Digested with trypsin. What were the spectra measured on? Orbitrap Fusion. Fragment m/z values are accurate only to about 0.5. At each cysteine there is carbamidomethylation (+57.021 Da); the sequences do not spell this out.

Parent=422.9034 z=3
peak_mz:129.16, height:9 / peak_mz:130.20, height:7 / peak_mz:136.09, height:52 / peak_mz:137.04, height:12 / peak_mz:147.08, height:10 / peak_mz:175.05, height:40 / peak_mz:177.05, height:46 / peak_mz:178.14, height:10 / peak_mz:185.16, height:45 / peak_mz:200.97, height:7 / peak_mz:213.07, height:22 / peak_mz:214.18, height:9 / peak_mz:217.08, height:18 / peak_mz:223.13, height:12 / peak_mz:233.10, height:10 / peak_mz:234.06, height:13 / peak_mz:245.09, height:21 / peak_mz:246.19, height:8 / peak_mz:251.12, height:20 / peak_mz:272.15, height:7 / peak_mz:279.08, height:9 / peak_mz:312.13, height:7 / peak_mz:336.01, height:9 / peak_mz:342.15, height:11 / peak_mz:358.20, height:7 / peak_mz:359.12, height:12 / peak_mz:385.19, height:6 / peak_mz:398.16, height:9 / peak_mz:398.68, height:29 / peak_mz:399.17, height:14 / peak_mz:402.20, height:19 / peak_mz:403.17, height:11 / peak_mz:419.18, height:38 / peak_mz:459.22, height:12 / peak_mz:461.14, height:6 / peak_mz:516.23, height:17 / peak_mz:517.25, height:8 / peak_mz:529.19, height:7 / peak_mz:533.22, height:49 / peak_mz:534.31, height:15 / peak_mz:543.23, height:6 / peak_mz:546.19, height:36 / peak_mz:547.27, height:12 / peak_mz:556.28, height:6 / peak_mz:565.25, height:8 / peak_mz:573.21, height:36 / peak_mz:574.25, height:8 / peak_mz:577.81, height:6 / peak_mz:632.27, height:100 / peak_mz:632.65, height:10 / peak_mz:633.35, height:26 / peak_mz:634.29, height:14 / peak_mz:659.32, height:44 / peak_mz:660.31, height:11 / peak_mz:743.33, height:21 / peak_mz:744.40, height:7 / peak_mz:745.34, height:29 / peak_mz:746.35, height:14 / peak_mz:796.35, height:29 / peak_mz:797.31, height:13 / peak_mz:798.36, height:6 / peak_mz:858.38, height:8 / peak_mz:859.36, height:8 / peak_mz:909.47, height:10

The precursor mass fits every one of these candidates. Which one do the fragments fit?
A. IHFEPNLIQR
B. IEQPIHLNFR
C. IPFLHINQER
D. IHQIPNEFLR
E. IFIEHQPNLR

C

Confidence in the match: firm, 99%
Annotated peaks: 175.05 y1, 358.20 b3, 385.19 y9 3+, 398.68 y6 2+, 546.19 y4, 547.27 y4 13C, 577.81 y9 2+, 659.32 y5, 660.31 y5 13C, 796.35 y6, 797.31 y6 13C, 909.47 y7